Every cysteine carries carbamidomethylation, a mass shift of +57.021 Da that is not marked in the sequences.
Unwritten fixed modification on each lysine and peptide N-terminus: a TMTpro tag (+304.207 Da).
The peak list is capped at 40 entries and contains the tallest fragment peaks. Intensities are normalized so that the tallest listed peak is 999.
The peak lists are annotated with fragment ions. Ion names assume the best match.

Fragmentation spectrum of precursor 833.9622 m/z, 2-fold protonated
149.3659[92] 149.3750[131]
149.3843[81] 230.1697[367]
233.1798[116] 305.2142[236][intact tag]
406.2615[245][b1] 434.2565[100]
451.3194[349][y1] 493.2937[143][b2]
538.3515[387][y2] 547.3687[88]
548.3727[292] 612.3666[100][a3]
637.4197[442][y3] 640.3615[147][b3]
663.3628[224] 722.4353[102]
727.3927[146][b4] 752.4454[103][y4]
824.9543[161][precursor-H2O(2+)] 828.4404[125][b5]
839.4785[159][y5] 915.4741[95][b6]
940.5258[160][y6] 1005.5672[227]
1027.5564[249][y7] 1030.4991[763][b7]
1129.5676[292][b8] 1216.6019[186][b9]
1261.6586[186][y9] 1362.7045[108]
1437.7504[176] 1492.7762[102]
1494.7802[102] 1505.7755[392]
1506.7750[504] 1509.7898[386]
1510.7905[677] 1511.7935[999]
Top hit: TSFSTSDVSK (confident)
Modified residues: only the fixed ones
Calculated mass: 1665.9071 Da
Precursor mass error: +1.7 ppm
Share of listed intensity explained: 47%
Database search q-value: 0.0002
Protein match: Unconventional myosin-IXb (MYO9B, Q13459)
Location: 1353-1362
Measured neutral mass: 1665.910 Da
Stretches of unproven order: none

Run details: Sample source (organism): Homo sapiens. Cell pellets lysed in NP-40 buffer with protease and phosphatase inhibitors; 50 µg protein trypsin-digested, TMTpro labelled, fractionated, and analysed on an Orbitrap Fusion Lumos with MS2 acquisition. Experimental condition: strain: GSC456; material: glioblastoma stem cells; health: glioblastoma; fraction: 04. Digestion was done with trypsin. Instrument: Orbitrap Fusion Lumos, HCD.